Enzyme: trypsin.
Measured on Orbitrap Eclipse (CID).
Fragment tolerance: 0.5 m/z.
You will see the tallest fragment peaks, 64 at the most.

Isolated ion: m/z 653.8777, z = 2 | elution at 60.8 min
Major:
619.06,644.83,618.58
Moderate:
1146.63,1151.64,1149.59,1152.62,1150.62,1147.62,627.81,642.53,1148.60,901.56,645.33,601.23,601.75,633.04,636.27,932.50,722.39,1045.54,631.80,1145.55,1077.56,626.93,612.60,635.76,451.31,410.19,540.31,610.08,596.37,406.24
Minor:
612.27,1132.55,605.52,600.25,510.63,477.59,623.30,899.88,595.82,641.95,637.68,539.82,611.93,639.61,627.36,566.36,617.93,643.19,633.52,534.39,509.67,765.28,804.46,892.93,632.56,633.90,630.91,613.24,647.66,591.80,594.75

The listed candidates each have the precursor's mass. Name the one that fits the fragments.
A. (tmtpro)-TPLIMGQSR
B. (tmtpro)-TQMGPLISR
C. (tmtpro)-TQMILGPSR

Candidate B.

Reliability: secure
Explained peaks:
- y6, 642.53
- y8 +QM, 901.56
- y8++, 451.31
- b1 +(tmtpro)-T, 406.24
- b2 +Q, 534.39
- b4 +MG, 722.39
- b6 +PL, 932.50
- b7 +I, 1045.54
- b8 +S, 1132.55
- prec-H2O++, 644.83